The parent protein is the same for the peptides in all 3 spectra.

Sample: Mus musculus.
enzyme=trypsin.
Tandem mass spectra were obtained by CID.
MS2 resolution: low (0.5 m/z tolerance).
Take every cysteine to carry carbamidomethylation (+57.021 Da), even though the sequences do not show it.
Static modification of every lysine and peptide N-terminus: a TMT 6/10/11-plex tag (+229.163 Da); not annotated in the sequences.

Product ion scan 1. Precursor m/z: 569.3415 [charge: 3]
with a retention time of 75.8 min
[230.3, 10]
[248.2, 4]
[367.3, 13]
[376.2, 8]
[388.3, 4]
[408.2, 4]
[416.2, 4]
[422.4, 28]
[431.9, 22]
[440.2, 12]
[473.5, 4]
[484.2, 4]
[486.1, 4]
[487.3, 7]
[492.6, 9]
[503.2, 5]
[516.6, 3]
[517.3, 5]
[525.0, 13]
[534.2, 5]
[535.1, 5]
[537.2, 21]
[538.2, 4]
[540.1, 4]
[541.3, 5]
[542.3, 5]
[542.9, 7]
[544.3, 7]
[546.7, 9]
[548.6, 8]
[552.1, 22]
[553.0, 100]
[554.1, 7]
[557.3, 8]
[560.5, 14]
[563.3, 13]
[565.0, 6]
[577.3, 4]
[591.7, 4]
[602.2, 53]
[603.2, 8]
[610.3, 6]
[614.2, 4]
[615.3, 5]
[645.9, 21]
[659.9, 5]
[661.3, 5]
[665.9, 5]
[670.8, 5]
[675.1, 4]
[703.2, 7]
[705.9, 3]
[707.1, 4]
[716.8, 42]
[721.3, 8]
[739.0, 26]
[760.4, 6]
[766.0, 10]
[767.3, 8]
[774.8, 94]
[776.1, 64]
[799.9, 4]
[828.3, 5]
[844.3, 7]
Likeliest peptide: WADLEEKK, secure
Annotation: 553.0 = y5++, 602.2 = b3+, 431.9 = y3++, 645.9 = y7++, 367.3 = y2++, 563.3 = parent-H2O+++, 376.2 = y1+, 603.2 = b3+ M+1, 844.3 = b5+, 610.3 = y6++, 665.9 = b7++, 416.2 = b1+, 388.3 = a1+

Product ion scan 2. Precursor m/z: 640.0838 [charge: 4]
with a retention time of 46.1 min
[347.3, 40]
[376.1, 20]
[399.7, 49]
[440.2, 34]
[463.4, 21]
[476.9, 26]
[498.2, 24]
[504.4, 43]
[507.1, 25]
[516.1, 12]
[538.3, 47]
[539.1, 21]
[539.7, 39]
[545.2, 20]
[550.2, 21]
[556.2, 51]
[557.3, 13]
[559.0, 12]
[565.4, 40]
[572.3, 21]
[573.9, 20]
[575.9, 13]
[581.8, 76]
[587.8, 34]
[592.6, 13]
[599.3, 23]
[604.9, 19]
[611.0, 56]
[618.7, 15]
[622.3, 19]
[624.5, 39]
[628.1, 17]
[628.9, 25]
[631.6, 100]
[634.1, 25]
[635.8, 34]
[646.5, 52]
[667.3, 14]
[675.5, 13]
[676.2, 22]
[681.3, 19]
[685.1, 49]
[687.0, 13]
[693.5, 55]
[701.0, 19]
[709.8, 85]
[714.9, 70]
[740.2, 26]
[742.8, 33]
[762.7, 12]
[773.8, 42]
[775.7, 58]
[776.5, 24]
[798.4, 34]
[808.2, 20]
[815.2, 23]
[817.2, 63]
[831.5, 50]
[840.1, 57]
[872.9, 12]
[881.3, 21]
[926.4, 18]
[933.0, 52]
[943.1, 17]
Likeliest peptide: AIAAHWQAAAAHWQQQQQQR, secure
Annotation: 581.8 = b14+++, 714.9 = b12++, 775.7 = y13++, 840.1 = y14++, 611.0 = b10++, 693.5 = b5+, 933.0 = y15++, 646.5 = b11++, 556.2 = b4+, 504.4 = b7++, 347.3 = b5++, 635.8 = parent-H2O++++, 740.2 = y12++, 808.2 = b13++, 557.3 = b4+ M+1

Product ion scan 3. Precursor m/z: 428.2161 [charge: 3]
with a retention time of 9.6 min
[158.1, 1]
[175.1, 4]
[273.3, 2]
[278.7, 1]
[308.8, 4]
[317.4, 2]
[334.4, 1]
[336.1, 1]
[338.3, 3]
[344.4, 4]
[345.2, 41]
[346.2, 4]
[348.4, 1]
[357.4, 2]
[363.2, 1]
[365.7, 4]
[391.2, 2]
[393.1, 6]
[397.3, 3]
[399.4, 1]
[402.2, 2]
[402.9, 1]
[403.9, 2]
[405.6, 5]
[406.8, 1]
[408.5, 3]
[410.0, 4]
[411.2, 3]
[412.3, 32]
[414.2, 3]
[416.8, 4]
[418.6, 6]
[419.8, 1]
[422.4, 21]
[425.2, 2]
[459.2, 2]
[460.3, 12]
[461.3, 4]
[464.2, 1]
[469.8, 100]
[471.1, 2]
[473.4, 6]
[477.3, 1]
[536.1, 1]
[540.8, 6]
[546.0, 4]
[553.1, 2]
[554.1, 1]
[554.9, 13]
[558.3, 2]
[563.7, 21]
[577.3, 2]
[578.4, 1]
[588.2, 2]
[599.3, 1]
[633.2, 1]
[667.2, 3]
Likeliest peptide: DDRNQSYR, secure
Annotation: 469.8 = y7++, 345.2 = b1+, 412.3 = y6++, 422.4 = parent-H2O+++, 554.9 = b7++, 460.3 = b2+, 473.4 = b6++, 461.3 = b2+ M+1, 175.1 = y1+, 308.8 = b3++, 365.7 = b4++, 338.3 = y2+

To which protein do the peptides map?
YLP motif-containing protein 1 (Ylpm1, Q9R0I7).

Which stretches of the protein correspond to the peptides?
AIAAHWQAAAAHWQQQQQQR (342-361), DDRNQSYR (981-988), WADLEEKK (1341-1348).

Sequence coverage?
Coverage = 36/1386 residues = 3%.